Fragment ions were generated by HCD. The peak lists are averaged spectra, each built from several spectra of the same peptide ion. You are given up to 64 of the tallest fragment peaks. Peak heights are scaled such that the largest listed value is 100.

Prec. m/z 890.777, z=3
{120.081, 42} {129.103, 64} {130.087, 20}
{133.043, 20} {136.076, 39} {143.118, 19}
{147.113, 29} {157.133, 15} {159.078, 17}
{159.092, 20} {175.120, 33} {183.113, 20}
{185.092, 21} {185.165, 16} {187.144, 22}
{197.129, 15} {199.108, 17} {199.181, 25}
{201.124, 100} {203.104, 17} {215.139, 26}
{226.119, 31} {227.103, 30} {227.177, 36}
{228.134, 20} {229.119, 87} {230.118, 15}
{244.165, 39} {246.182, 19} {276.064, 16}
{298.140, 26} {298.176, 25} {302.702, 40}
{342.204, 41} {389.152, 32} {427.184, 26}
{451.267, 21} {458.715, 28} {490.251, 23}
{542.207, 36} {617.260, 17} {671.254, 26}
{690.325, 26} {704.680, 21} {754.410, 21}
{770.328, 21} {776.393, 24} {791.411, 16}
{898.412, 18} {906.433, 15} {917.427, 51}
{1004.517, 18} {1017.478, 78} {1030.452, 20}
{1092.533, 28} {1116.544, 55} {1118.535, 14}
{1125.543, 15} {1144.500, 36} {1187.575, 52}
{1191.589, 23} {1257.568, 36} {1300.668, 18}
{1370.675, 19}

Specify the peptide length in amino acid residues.
It has 25 residues.

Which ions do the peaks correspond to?
147.11 (y1), 246.18 (y2), 490.25 (y4), 690.33 (y6), 458.72 (y8++), 1017.48 (y9), 1116.54 (y10), 1187.58 (y11), 1300.67 (y12), 229.12 (b2), 342.20 (b3), 617.26 (b5), 1030.45 (b9), 1144.50 (b11), 1257.57 (b12), 1370.68 (b13), 129.10 (y1-H2O), 130.09 (y1-NH3), 898.41 (y8-H2O), 201.12 (a2), 228.13 (internal GGL), 298.14 (internal PEA), 298.18 (internal VTP), 389.15 (internal LC[+57.0215]D), 427.18 (internal PEAE), 542.21 (internal PEAED), 671.25 (internal PEAEDE), 133.04 (imm C(cam)), 230.12 (b2 isotope)

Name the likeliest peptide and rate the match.
DLLC[+57.0215]DPQTSGGLLLAVTPEAEDEVK
ID confidence: near certain

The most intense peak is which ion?
The ion a2 accounts for m/z 201.124: the first 2 residues (DL), charge 1+, minus CO.

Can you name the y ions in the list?
y1, y2, y4, y6, y8, y9, y10, y11 and y12.

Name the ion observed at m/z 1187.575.
At m/z 1187.575 the ion is y11, which denotes the last 11 residues (AVTPEAEDEVK), charge 1+.

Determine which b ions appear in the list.
b2, b3, b5, b9, b11, b12 and b13.